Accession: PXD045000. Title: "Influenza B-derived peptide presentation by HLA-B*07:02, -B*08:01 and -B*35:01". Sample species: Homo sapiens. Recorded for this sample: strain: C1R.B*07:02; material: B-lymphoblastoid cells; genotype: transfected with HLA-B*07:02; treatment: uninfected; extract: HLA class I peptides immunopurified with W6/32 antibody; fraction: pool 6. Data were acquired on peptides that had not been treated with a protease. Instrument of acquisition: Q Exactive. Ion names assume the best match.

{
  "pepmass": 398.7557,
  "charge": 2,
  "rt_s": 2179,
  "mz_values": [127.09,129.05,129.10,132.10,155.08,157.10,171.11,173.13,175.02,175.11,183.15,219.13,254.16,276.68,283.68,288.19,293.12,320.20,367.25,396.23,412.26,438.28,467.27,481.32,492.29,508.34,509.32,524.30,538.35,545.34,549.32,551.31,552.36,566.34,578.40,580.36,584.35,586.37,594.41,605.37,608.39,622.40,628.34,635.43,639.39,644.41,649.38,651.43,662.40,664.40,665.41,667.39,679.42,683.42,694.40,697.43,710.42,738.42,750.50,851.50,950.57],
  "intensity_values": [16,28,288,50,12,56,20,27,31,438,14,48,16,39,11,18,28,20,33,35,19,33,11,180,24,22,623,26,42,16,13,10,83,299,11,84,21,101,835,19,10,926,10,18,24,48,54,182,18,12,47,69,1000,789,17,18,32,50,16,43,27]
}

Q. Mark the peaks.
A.
y2 +GV	175.11
y3 +L	288.19
y6 +RAA	586.37
y7 +P	683.42
b3 +LPR	367.25
b4 +A	438.28
b5 +A	509.32
b6 +L	622.40
b7 +G	679.42
y2-H2O	157.10
b5-NH3	492.29
b7-NH3	662.40
a2	183.15
a5	481.32
a6	594.41
a7	651.43
internal LG	171.11
internal PR	254.16
internal PRAA	396.23
internal PRAALG	566.34

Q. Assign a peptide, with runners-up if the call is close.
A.
  LPRAALGV (99%)

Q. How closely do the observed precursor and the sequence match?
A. Against the calculated m/z of 398.7556, the error is +0.2 ppm.